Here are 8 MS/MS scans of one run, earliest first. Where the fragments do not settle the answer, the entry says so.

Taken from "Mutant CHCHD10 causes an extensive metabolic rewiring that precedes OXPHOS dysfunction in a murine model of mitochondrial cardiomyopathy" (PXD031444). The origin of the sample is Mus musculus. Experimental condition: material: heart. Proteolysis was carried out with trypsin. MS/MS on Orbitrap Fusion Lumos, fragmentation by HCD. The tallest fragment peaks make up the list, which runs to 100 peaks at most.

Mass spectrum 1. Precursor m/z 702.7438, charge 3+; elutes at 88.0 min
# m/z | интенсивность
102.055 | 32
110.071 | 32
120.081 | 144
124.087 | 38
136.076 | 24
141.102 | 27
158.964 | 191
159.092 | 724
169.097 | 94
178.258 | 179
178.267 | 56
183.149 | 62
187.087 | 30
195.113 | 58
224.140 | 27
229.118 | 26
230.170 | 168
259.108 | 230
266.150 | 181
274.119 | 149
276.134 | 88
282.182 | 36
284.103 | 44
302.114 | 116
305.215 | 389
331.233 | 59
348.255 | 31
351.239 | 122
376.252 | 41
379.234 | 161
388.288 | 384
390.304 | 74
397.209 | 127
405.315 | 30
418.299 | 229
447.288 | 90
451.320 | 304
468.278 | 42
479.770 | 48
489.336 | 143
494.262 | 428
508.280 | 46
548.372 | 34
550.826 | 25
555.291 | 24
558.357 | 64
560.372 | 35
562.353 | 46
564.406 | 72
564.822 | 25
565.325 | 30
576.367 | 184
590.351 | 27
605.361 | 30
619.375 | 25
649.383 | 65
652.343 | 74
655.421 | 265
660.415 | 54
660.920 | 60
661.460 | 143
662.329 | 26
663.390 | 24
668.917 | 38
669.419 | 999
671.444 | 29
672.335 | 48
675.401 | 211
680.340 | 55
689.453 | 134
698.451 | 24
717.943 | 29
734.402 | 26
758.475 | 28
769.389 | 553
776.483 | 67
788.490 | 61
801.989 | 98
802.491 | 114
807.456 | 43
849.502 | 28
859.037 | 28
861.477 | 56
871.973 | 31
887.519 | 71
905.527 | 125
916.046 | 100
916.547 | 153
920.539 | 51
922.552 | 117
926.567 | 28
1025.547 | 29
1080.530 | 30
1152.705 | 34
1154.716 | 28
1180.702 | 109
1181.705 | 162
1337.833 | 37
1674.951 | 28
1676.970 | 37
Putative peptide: (tmtpro)-LASLSEK(tmtpro)PPAIDWA [99%]
Mods: a TMTpro tag on the N-terminus and a TMTpro tag on K7
Theoretical neutral mass: 2105.2018 Da
Observed mass: 2105.210 Da
Cleavage: one end was not made by the enzyme
Identified fragments: {"276.134": "y2 +WA", "672.335": "y6", "769.389": "y7 +P", "418.299": "b1 +(tmtpro)-L", "489.336": "b2 +A", "576.367": "b3 +S", "689.453": "b4 +L", "776.483": "b5 +S", "905.527": "b6 +E", "1337.833": "b7 +K(tmtpro)", "669.419": "b7++", "717.943": "b8++ +P", "801.989": "b10++ +PA", "916.046": "b12++ +ID", "558.357": "b3-H2O", "671.444": "b4-H2O", "758.475": "b5-H2O", "887.519": "b6-H2O", "660.415": "b7-H2O++", "390.304": "a1", "548.372": "a3", "661.460": "a4", "266.150": "int. PPA", "282.182": "int. PAI", "379.234": "int. PPAI", "397.209": "int. PAID", "494.262": "int. PPAID", "649.383": "int. SEK(tmtpro)", "680.340": "int. PPAIDW", "698.451": "int. K(tmtpro)PPA", "102.055": "imm E", "159.092": "imm W", "305.215": "whole tag", "660.920": "b7-H2O++ isotope", "802.491": "b10++ isotope", "916.547": "b12++ isotope"}

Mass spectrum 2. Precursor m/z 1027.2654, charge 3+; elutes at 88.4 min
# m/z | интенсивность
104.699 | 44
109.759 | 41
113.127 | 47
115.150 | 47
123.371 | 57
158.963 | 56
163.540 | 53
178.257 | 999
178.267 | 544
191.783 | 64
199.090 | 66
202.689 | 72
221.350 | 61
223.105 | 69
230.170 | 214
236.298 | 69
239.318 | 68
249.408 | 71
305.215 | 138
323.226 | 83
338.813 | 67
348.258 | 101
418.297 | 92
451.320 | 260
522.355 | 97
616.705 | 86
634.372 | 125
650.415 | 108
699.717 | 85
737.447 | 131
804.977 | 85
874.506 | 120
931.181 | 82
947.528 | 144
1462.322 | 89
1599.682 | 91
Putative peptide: (tmtpro)-LSEIAELK(tmtpro)DQLVAGEHSQAK(tmtpro) as its M+1 isotope [90%]
Mods: a TMTpro tag on the N-terminus, a TMTpro tag on K8 and a TMTpro tag on K20
Theoretical neutral mass: 3077.7542 Da
Observed mass: 3078.774 Da (M+1 peak)
Identified fragments: {"451.320": "y1 +K(tmtpro)", "522.355": "y2 +A", "650.415": "y3 +Q", "737.447": "y4 +S", "874.506": "y5 +H", "418.297": "b1 +(tmtpro)-L", "634.372": "b3 +SE", "947.528": "b6 +IAE", "305.215": "whole tag"}

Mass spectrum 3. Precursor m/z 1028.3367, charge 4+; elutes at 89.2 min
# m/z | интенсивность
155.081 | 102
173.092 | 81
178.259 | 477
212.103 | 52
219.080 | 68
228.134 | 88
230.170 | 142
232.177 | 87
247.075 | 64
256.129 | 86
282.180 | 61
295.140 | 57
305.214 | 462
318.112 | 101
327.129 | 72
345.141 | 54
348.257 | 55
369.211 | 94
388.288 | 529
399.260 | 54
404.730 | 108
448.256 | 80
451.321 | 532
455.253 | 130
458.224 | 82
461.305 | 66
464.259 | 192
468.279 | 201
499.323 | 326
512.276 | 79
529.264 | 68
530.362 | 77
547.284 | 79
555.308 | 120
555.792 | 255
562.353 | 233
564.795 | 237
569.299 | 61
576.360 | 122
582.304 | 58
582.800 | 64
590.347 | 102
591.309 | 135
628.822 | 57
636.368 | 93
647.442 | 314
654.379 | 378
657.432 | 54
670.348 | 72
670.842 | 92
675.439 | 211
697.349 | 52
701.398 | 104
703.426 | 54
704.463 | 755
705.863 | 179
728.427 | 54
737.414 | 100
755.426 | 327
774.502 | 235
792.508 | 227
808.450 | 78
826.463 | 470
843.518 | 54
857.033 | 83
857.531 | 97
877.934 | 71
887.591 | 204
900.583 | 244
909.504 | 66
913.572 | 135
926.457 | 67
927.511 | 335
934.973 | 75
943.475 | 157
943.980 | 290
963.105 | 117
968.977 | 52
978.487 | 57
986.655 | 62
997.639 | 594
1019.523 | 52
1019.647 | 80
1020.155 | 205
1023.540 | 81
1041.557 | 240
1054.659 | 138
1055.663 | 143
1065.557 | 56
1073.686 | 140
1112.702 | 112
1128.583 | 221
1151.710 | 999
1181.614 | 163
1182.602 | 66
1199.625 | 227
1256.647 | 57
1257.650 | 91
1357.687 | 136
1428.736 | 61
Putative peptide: (tmtpro)-YSVTATNSAGTATEN(deam)LSVIVLEK(tmtpro)PGPPVGPVK(tmtpro) [45%]; alternatively (tmtpro)-YSVTATNSAGTATENLSVIVLEK(tmtpro)PGPPVGPVK(tmtpro) as its M+1 isotope [45%]
Observed mass: 4109.318 Da
Identified fragments, taking the likeliest candidate: {"451.321": "y1 +K(tmtpro)", "647.442": "y3 +PV", "704.463": "y4 +G", "900.583": "y6 +PV", "997.639": "y7 +P", "499.323": "y7++", "1054.659": "y8 +G", "1151.710": "y9 +P", "576.360": "y9++", "792.508": "y10++ +K(tmtpro)", "857.033": "y11++ +E", "913.572": "y12++ +L", "963.105": "y13++ +V", "1019.647": "y14++ +I", "1112.702": "y16++ +SV", "468.279": "b1 +(tmtpro)-Y", "555.308": "b2 +S", "654.379": "b3 +V", "755.426": "b4 +T", "826.463": "b5 +A", "927.511": "b6 +T", "1041.557": "b7 +N", "1128.583": "b8 +S", "1199.625": "b9 +A", "1256.647": "b10 +G", "1357.687": "b11 +T", "1428.736": "b12 +A", "636.368": "b3-H2O", "737.414": "b4-H2O", "808.450": "b5-H2O", "909.504": "b6-H2O", "1023.540": "b7-H2O", "1181.614": "b9-H2O", "1182.602": "b9-NH3", "155.081": "int. PG", "173.092": "int. TA", "399.260": "int. SVIV", "448.256": "int. PGPPV", "530.362": "int. K(tmtpro)P", "562.353": "int. EK(tmtpro)", "675.439": "int. LEK(tmtpro)", "774.502": "int. VLEK(tmtpro)", "305.214": "whole tag", "857.531": "y11++ isotope", "1055.663": "y8 isotope"}

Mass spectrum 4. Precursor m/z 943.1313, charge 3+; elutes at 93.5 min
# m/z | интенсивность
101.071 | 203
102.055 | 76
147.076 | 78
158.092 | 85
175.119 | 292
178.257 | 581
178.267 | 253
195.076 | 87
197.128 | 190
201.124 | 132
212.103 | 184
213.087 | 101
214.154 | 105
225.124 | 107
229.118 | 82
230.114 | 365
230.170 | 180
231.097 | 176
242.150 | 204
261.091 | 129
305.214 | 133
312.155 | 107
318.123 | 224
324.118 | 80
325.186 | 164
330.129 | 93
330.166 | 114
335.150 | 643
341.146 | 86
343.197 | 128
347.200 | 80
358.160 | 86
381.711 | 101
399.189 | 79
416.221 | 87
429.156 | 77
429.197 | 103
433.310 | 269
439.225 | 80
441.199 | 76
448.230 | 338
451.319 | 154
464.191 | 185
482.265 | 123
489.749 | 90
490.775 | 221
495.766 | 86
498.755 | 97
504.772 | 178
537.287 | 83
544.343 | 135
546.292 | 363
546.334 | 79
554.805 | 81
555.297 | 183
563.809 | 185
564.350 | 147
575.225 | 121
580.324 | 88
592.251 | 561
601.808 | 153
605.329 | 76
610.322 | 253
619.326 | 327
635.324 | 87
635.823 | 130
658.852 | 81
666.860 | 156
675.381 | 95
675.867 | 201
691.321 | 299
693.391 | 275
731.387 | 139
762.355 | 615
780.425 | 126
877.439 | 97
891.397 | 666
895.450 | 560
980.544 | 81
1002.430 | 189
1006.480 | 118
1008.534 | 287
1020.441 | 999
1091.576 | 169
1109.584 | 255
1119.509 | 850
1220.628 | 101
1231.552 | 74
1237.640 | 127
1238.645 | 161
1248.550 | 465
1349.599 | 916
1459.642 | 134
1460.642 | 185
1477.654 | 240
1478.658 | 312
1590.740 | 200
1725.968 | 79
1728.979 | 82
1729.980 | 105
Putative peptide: K(tmtpro)MESDLTQLQTEVEEAVQEC(cam)R [80%]; alternatively (tmtpro)-KMESDLTQLQTEVEEAVQEC(cam)R [15%]
Observed mass: 2826.372 Da
Identified fragments, taking the likeliest candidate: {"175.119": "y1 +R", "335.150": "y2 +C(cam)", "464.191": "y3 +E", "592.251": "y4 +Q", "691.321": "y5 +V", "762.355": "y6 +A", "891.397": "y7 +E", "1020.441": "y8 +E", "1119.509": "y9 +V", "1248.550": "y10 +E", "1349.599": "y11 +T", "1477.654": "y12 +Q", "1590.740": "y13 +L", "564.350": "b2 +K(tmtpro)M", "693.391": "b3 +E", "347.200": "b3++", "780.425": "b4 +S", "895.450": "b5 +D", "448.230": "b5++", "1008.534": "b6 +L", "504.772": "b6++", "1109.584": "b7 +T", "555.297": "b7++", "1237.640": "b8 +Q", "619.326": "b8++", "675.867": "b9++ +L", "158.092": "y1-NH3", "318.123": "y2-NH3", "575.225": "y4-NH3", "1002.430": "y8-H2O", "1459.642": "y12-H2O", "1460.642": "y12-NH3", "546.334": "b2-H2O", "675.381": "b3-H2O", "381.711": "b4-H2O++", "877.439": "b5-H2O", "439.225": "b5-H2O++", "495.766": "b6-H2O++", "1091.576": "b7-H2O", "546.292": "b7-H2O++", "610.322": "b8-H2O++", "666.860": "b9-H2O++", "731.387": "b10-NH3++", "980.544": "a6", "201.124": "int. DL-CO", "212.103": "int. TQ-H2O", "213.087": "int. TE-H2O", "214.154": "int. QL-CO", "229.118": "int. DL", "230.114": "int. TQ", "231.097": "int. TE", "242.150": "int. QL", "261.091": "int. ME", "312.155": "int. DLT-H2O", "325.186": "int. LTQ-H2O", "330.129": "int. EEA", "330.166": "int. DLT", "343.197": "int. LTQ", "358.160": "int. EVE", "429.197": "int. VEEA", "101.071": "imm Q", "102.055": "imm E", "305.214": "whole tag", "1238.645": "b8 isotope", "1478.658": "y12 isotope"}

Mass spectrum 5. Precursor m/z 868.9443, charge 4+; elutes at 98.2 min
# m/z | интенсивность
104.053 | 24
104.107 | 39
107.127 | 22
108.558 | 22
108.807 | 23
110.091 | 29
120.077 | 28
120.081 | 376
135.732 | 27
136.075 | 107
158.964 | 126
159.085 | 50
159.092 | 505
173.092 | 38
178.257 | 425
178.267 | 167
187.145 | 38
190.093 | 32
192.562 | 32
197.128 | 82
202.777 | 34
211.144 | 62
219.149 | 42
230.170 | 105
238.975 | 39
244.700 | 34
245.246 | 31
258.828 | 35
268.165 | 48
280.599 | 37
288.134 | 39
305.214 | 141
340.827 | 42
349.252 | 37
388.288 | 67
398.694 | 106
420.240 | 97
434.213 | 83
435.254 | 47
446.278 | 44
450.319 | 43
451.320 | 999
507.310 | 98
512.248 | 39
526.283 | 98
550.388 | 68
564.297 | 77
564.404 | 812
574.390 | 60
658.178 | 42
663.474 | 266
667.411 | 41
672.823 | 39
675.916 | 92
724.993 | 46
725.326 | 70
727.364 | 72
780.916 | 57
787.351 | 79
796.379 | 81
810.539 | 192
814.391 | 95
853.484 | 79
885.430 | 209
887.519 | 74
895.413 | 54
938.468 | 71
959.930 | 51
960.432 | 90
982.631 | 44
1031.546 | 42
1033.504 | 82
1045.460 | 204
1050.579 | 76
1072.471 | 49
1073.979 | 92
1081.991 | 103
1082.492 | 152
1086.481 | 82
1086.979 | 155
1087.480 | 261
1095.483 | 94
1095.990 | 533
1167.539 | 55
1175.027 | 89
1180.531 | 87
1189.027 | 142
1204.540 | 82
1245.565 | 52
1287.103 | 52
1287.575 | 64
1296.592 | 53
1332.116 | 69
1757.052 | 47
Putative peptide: (tmtpro)-DGSYSAFGDQN(deam)GEREGNTWLTAFVLK(tmtpro) as its M+1 isotope [85%]
Mods: a TMTpro tag on the N-terminus, deamidation on N11 and a TMTpro tag on K26
Theoretical neutral mass: 3470.7240 Da
Observed mass: 3471.748 Da (M+1 peak)
Identified fragments: {"451.320": "y1 +K(tmtpro)", "564.404": "y2 +L", "663.474": "y3 +V", "810.539": "y4 +F", "982.631": "y6 +TA", "420.240": "b1 +(tmtpro)-D", "564.297": "b3 +GS", "727.364": "b4 +Y", "814.391": "b5 +S", "885.430": "b6 +A", "1204.540": "b9 +FGD", "895.413": "b14++", "959.930": "b15++ +E", "1045.460": "b17++ +GN", "1095.990": "b18++ +T", "1189.027": "b19++ +W", "1245.565": "b20++ +L", "796.379": "b5-H2O", "1086.979": "b18-H2O++", "1087.480": "b18-NH3++", "1287.103": "b21-H2O++", "1287.575": "b21-NH3++", "173.092": "int. TA", "288.134": "int. TW", "120.081": "imm F", "136.075": "imm Y", "159.092": "imm W", "305.214": "whole tag", "960.432": "b15++ isotope"}

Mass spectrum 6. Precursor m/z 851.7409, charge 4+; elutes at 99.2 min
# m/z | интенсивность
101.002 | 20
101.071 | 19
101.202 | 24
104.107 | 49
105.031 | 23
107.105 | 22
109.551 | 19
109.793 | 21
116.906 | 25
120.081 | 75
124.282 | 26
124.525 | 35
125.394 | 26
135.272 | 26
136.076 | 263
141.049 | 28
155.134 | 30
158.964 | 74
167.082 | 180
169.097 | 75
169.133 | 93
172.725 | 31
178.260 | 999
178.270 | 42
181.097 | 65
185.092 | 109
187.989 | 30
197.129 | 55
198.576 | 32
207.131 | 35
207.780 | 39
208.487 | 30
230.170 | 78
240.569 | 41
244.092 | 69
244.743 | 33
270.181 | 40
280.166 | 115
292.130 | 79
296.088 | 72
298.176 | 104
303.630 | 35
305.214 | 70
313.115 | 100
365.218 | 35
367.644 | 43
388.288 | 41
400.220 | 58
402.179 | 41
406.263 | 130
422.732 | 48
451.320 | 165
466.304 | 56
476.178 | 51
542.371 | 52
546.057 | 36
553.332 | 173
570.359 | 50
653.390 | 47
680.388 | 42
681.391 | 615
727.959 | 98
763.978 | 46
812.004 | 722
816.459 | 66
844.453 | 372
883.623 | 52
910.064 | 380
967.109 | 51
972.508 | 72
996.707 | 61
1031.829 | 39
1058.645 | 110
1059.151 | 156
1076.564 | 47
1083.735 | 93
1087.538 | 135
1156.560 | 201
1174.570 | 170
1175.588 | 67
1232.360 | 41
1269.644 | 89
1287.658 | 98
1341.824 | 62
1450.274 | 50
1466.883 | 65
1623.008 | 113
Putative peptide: (tmtpro)-TFQYQDSLPSLPVPALEESLK(tmtpro)K(tmtpro) as its M+1 isotope [99%]
Mods: a TMTpro tag on the N-terminus, a TMTpro tag on K21 and a TMTpro tag on K22
Theoretical neutral mass: 3401.9268 Da
Observed mass: 3402.934 Da (M+1 peak)
Identified fragments: {"451.320": "y1 +K(tmtpro)", "883.623": "y2 +K(tmtpro)", "996.707": "y3 +L", "1083.735": "y4 +S", "542.371": "y4++", "1341.824": "y6 +EE", "727.959": "y7++ +L", "1623.008": "y9 +PA", "812.004": "y9++", "910.064": "y11++ +PV", "1058.645": "y14++ +PSL", "406.263": "b1 +(tmtpro)-T", "553.332": "b2 +F", "681.391": "b3 +Q", "844.453": "b4 +Y", "972.508": "b5 +Q", "1087.538": "b6 +D", "1174.570": "b7 +S", "1287.658": "b8 +L", "1156.560": "b7-H2O", "1269.644": "b8-H2O", "653.390": "a3", "816.459": "a4", "167.082": "int. PS-H2O", "169.097": "int. PA", "169.133": "int. PV-CO", "185.092": "int. PS", "197.129": "int. PV", "244.092": "int. QD", "280.166": "int. SLP-H2O", "292.130": "int. QY", "298.176": "int. SLP", "365.218": "int. PVPA", "101.071": "imm Q", "120.081": "imm F", "136.076": "imm Y", "305.214": "whole tag", "1059.151": "y14++ isotope"}

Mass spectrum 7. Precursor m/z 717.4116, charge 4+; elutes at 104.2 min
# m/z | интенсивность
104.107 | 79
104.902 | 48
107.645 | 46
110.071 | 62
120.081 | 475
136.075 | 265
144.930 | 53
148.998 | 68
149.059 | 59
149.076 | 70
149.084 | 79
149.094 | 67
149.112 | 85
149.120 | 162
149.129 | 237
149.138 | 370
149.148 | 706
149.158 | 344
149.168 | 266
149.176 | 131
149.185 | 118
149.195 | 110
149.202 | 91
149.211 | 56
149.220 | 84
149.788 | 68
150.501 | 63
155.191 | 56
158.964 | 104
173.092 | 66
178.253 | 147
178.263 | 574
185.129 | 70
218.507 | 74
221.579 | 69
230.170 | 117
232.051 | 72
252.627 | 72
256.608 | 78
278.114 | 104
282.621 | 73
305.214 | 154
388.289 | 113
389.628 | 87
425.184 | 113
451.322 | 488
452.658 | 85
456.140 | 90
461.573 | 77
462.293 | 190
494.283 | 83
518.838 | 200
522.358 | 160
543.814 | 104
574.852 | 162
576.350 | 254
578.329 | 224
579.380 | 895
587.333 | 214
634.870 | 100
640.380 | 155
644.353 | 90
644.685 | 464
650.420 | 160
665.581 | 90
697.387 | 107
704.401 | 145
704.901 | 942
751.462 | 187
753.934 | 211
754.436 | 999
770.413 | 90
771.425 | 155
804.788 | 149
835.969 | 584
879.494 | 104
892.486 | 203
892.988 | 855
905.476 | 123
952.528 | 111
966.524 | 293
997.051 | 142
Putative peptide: (tmtpro)-AK(tmtpro)DIN(deam)QEVYNFLATAGAK(tmtpro) [95%]
Mods: a TMTpro tag on the N-terminus, a TMTpro tag on K2, deamidation on N5 and a TMTpro tag on K18
Theoretical neutral mass: 2865.6058 Da
Observed mass: 2865.617 Da
Identified fragments: {"451.322": "y1 +K(tmtpro)", "522.358": "y2 +A", "579.380": "y3 +G", "650.420": "y4 +A", "751.462": "y5 +T", "462.293": "b3++ +(tmtpro)-AK(tmtpro)D", "518.838": "b4++ +I", "576.350": "b5++ +N(deam)", "640.380": "b6++ +Q", "704.901": "b7++ +E", "754.436": "b8++ +V", "835.969": "b9++ +Y", "892.988": "b10++ +N", "966.524": "b11++ +F", "173.092": "int. AT", "185.129": "int. LA", "278.114": "int. YN", "425.184": "int. YNF", "120.081": "imm F", "136.075": "imm Y", "305.214": "whole tag"}

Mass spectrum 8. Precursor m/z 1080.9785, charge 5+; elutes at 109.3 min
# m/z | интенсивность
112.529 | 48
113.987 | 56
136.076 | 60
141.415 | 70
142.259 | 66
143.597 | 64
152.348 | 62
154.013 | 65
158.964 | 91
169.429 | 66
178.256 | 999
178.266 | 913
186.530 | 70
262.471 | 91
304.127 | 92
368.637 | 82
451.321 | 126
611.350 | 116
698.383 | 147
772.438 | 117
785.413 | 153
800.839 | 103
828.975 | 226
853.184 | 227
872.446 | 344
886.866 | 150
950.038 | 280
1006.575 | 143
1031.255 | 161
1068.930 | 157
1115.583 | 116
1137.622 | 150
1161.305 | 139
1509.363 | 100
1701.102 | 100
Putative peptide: (tmtpro)-LSSNK(tmtpro)EEFILEILK(tmtpro)TETSDGGLYAC(cam)TVTNSAGSVSSSC(cam)K(tmtpro) as its M+1 isotope [85%]
Mods: a TMTpro tag on the N-terminus, a TMTpro tag on K5, a TMTpro tag on K14, carbamidomethylation on C25, carbamidomethylation on C38 and a TMTpro tag on K39
Theoretical neutral mass: 5398.8270 Da
Observed mass: 5399.856 Da (M+1 peak)
Identified fragments: {"451.321": "y1 +K(tmtpro)", "611.350": "y2 +C(cam)", "698.383": "y3 +S", "785.413": "y4 +S", "872.446": "y5 +S", "772.438": "b8++", "828.975": "b9++ +I", "950.038": "b11++ +LE", "1006.575": "b12++ +I", "853.184": "b14+++ +LK(tmtpro)", "886.866": "b15+++ +T", "1068.930": "b21+++", "136.076": "imm Y"}